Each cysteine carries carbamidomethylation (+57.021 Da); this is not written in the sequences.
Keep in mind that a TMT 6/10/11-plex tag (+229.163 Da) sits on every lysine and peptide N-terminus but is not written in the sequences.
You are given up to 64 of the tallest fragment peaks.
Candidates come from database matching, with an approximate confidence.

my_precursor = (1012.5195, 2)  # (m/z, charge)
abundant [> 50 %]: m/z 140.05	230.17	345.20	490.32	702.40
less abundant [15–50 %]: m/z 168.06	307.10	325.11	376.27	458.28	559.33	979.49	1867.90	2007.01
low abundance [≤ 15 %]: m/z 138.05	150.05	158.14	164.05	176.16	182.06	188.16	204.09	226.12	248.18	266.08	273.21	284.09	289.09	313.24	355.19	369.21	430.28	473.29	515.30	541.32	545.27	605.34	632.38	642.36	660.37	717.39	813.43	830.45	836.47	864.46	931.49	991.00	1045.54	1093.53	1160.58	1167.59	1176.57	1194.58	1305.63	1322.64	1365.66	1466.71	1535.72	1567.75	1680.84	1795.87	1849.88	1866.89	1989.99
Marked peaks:
mz,ion
376.27,y1
490.32,y2
605.34,y3
702.40,y4
830.45,y5
931.49,y6
1045.54,y7
1160.58,y8
345.20,b1
458.28,b2
559.33,b3
660.37,b4
717.39,b5
864.46,b6
979.49,b7
1093.53,b8
1194.58,b9
1322.64,b10
473.29,y2-NH3
813.43,y5-NH3
541.32,b3-H2O
642.36,b4-H2O
1176.57,b9-H2O
430.28,a2
632.38,a4
836.47,a6
226.12,int. QP
230.17,intact tag
Call: DLTTGFDNTQPDNK, 99%
Mods: only the fixed ones; Precursor error: -1.0 ppm; Intensity explained: 61%; Bond coverage: 13 of 13; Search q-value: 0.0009; Precursor neutral mass: 2023.024 Da

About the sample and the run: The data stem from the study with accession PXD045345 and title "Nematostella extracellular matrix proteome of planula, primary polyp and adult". Organism of origin: Nematostella vectensis. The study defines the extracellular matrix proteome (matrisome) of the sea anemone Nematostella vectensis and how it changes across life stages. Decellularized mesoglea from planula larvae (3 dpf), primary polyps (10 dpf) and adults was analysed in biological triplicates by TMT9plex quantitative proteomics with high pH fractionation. Conditions of this sample: material: decellularized mesoglea (extracellular matrix). Proteolysis: trypsin. The spectra were recorded on Q Exactive.